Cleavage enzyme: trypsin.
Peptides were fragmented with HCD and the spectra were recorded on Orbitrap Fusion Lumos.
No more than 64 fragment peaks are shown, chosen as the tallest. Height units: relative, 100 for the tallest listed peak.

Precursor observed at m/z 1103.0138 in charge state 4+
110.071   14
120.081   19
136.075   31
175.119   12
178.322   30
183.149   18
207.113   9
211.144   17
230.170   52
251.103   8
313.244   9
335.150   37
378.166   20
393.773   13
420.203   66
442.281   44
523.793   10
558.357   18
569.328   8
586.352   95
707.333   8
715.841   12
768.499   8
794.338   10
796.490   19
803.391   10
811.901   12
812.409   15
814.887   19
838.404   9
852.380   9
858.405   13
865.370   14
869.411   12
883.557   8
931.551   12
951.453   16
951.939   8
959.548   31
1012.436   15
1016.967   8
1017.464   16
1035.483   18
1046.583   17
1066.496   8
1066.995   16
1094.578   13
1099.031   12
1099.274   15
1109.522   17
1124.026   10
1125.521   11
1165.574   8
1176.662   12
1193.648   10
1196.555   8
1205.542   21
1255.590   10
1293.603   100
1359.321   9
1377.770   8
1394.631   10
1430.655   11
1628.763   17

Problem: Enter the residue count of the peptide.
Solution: A total of 36 residues.

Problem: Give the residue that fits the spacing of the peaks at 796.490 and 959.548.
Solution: The step is 163.058; tyrosine (Y) has residue mass 163.063 and matches it.

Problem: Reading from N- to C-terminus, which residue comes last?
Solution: Arginine (R).

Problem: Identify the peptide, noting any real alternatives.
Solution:
1. NNK(tmt)PLYSFEDNADYVYDVMWSPTHPALFAC(cam)VDGMGR - 99%

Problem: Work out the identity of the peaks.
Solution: [(110.071, "H immonium"), (120.081, "F immonium"), (136.075, "Y immonium"), (175.119, "y1"), (183.149, "int(PL-28)"), (211.144, "int(PL)"), (230.170, "cleaved tag"), (251.103, "int(YS)"), (378.166, "int(DYV)"), (420.203, "y4"), (523.793, "b7^2"), (558.357, "a3"), (569.328, "b3-17"), (586.352, "b3"), (707.333, "y13-17^2"), (715.841, "y13^2"), (794.338, "y7"), (796.490, "b5"), (803.391, "b12-17^2"), (811.901, "b12^2"), (812.409, "b12^2+i"), (814.887, "y15^2"), (858.405, "y16^2"), (865.370, "y8"), (869.411, "b13^2"), (931.551, "a6"), (951.453, "y17^2"), (959.548, "b6"), (1012.436, "y9"), (1016.967, "y18^2"), (1017.464, "y18^2+i"), (1046.583, "b7"), (1066.496, "y19^2"), (1066.995, "y19^2+i"), (1124.026, "y20^2"), (1125.521, "y10"), (1193.648, "b8"), (1196.555, "y11"), (1205.542, "y21^2"), (1293.603, "y12"), (1430.655, "y13"), (1628.763, "y15")]